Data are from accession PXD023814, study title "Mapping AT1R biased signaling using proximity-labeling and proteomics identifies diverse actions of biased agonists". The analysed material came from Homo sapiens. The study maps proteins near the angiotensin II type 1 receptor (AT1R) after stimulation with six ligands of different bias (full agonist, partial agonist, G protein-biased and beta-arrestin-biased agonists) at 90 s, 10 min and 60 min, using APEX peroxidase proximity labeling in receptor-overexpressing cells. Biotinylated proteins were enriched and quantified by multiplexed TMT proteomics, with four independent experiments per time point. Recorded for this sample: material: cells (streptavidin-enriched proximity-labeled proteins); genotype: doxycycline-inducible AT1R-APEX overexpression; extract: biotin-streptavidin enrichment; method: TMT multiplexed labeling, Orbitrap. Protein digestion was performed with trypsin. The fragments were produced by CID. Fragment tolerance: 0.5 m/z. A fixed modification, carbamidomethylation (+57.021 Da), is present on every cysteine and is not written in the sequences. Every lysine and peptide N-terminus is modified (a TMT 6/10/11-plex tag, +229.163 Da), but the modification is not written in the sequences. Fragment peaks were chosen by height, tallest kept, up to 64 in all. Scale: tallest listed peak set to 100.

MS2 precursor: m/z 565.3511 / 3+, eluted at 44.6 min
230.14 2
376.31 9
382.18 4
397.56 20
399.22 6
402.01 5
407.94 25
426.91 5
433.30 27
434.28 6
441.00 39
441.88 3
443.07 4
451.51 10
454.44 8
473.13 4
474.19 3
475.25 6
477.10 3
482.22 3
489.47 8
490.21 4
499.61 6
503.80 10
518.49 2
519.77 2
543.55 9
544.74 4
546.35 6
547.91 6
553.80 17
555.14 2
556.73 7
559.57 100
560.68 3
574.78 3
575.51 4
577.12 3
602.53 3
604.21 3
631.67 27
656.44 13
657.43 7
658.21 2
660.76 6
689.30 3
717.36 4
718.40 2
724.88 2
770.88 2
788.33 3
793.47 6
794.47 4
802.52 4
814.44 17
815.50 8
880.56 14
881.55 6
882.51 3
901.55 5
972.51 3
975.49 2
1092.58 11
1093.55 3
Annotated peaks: y1 at 376.31, b5++ at 397.56, y6++ at 407.94, y2 at 433.30, y2 13C at 434.28, b6++ at 441.00, y7++ or y11+++ at 451.51, b7++ at 489.47, y8++ at 519.77, b3 at 543.55, y3 at 546.35, parent-H2O+++ at 559.57, b10++ at 631.67, b4 at 656.44, b4 13C at 657.43, y5 at 717.36, y5 13C at 718.40, b5 at 793.47, y6 at 814.44, y6 13C at 815.50, b6 at 880.56, b6 13C at 881.55, y7 at 901.55
Leading candidate: ISLLHSPGNIGK
Reliability: 0.99
Precursor error: +1.3 ppm
Share of listed intensity explained: 67%
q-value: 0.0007
Neutral mass: 1693.031 Da
Peptide ends: one end was not made by the enzyme
Order not shown by the fragments: I1-L3, G8-N9